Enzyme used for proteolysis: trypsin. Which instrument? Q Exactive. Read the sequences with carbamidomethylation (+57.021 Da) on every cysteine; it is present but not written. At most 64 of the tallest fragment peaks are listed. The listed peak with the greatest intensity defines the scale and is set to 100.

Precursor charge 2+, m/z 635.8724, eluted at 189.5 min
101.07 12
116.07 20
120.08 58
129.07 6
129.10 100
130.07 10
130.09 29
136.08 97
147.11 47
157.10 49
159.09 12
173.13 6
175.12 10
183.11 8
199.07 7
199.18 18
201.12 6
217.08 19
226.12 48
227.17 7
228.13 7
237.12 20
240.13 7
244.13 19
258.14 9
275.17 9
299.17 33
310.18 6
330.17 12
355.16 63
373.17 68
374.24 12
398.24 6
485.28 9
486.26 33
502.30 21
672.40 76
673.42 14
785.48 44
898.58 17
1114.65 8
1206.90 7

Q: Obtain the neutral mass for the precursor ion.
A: Take the m/z, subtract 1.00728, multiply what remains by 2, and you get 1269.730 Da.

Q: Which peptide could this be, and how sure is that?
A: [+43.0058]-LSELLGIQVQK - 90%

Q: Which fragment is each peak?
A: 101.07 = imm(Q) | 129.10 = a1 | 130.09 = y1-NH3 | 147.11 = y1 | 157.10 = b1 | 199.07 = internal SE-H2O | 199.18 = internal LL-CO | 217.08 = internal SE | 226.12 = b2-H2O | 227.17 = internal LL | 228.13 = internal QV | 244.13 = b2 | 258.14 = y2-NH3 | 275.17 = y2 | 299.17 = internal GIQ | 330.17 = internal SEL | 355.16 = b3-H2O | 373.17 = b3 | 374.24 = y3 | 398.24 = internal GIQV | 485.28 = y4-NH3 | 486.26 = b4 | 502.30 = y4 | 672.40 = y6 | 785.48 = y7 | 898.58 = y8 | 1114.65 = y10

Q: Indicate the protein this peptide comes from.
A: Phosphoglycerate kinase (SHCRBa_190_D01_R_240, A0A059Q0K1, Saccharum hybrid), residues 172 to 182.

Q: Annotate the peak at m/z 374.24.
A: You are looking at y3 at m/z 374.24, which corresponds to the last 3 residues (VQK), charge 1+.

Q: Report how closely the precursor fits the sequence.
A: theoretical_mz=635.8719; error=+0.8 ppm.